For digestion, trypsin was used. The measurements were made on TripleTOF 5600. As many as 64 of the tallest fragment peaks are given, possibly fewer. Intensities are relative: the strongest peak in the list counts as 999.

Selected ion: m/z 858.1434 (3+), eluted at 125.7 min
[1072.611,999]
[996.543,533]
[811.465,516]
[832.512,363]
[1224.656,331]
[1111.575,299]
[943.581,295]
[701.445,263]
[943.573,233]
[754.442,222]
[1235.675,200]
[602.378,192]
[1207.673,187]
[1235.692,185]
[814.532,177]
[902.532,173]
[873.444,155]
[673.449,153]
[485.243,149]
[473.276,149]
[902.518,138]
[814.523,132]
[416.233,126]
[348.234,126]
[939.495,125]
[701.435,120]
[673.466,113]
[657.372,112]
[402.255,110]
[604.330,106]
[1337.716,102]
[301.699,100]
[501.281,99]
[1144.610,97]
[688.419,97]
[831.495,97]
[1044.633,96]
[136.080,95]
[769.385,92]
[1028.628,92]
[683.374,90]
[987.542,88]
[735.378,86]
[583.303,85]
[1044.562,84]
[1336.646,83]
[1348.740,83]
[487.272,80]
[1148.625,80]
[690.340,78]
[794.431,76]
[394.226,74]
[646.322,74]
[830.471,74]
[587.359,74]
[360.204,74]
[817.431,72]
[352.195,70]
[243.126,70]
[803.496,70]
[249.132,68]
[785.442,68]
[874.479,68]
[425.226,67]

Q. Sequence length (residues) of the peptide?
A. 21 amino acid residues.

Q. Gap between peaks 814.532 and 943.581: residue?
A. The gap amounts to 129.049; the matching residue is glutamate (E) at residue mass 129.043.

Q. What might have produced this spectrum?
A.
* [iTRAQ4plex]-K[iTRAQ4plex]GQVLEEYILDGQGPALIQGR	very strong, 99%

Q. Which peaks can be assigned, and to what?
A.
- b7, 1072.611
- y10, 996.543
- y8, 811.465
- y12, 1224.656
- y11, 1111.575
- b6, 943.581
- b4, 701.445
- y7, 754.442
- b3, 602.378
- a8, 1207.673
- b8, 1235.692
- b5, 814.532
- a4, 673.449
- y4, 473.276
- y12-NH3++, 604.330
- y13, 1337.716
- b3++, 301.699
- b9, 1348.740
- y8-NH3, 794.431
- b12++, 817.431

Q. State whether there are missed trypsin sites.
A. 1 missed, following K1.